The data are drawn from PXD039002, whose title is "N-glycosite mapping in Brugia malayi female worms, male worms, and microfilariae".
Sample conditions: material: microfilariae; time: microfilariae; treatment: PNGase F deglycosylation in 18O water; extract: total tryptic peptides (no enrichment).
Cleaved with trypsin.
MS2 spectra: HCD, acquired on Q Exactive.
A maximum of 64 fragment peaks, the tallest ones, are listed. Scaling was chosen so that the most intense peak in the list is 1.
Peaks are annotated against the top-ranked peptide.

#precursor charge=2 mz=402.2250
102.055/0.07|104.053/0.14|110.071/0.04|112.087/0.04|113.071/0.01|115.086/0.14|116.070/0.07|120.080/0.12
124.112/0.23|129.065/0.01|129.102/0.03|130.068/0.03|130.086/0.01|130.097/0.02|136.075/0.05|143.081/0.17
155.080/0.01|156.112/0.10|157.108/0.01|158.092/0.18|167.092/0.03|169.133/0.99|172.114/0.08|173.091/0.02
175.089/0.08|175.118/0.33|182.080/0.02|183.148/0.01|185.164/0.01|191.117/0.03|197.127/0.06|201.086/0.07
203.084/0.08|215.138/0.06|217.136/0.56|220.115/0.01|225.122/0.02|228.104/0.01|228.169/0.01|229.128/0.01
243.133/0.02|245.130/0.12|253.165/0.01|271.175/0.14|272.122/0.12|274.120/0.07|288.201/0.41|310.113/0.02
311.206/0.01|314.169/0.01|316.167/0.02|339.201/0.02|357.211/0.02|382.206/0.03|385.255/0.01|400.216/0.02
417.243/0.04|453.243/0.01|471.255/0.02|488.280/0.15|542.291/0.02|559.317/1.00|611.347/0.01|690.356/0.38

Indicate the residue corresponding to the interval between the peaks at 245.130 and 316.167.
A gap of 71.037 fits alanine (A), residue mass 71.037.

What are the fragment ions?
559.317 y5; 217.136 a2; 288.201 y2; 690.356 y6; 175.118 y1; 158.092 y1-NH3; 143.081 internal AA; 488.280 y4; 271.175 y2-NH3; 115.086 internal AA-CO; 104.053 Imm-M; 245.130 b2; 272.122 internal AAE; 175.089 internal MA-CO; 203.084 internal MA; 201.086 internal AE; 274.120 internal MAA; 102.055 Imm-E; 215.138 internal EL-CO; 112.087 Imm-R-NH3; 417.243 y3; 173.091 internal AE-CO; 542.291 y5-NH3; 471.255 y4-NH3; 225.122 internal EL-H2O; 400.216 y3-NH3; 316.167 b3; 243.133 internal EL; 157.108 y1-H2O; 314.169 internal AEL

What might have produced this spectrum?
IMAAELR
Match confidence: 99%
Alternative assignments: none close

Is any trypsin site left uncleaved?
Zero missed sites.

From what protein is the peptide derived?
BMA-MLC-3 (bma-mlc-3, A0A0I9N6H9), residues 98 to 104.